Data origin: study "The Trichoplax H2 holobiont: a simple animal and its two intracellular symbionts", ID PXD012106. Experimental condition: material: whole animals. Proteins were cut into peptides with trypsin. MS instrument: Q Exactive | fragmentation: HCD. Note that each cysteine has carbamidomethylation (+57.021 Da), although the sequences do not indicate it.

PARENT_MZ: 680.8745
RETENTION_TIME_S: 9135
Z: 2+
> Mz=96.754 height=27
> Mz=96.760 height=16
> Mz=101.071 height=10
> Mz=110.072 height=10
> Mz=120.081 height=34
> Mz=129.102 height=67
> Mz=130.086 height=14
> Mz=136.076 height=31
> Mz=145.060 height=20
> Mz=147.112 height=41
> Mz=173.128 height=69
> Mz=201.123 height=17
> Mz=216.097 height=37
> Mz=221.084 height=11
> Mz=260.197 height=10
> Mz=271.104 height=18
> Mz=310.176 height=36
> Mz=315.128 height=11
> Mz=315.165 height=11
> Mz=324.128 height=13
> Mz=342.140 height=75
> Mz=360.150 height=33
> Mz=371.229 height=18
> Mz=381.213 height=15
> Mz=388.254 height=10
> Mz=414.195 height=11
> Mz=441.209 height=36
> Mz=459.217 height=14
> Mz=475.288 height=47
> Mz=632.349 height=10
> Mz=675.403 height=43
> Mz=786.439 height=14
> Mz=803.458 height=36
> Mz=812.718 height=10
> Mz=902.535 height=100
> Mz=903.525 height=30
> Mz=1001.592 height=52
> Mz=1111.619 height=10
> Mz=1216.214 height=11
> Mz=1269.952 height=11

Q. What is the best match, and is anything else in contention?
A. {"SGSGAVVQSISQLK": "99%"}

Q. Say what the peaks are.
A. 101.071: imm Q; 129.102: y1-H2O; 130.086: y1-NH3; 145.060: b2; 147.112: y1; 173.128: int. SI-CO; 201.123: int. SI; 216.097: int. QS; 260.197: y2; 271.104: b4-H2O; 315.165: int. VQS; 342.140: b5-H2O; 360.150: b5; 371.229: y3-NH3; 388.254: y3; 441.209: b6-H2O; 459.217: b6; 475.288: y4; 675.403: y6; 786.439: y7-NH3; 803.458: y7; 902.535: y8; 1001.592: y9

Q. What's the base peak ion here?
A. You are looking at y8 at m/z 902.535, which corresponds to the last 8 residues (VQSISQLK), charge 1+.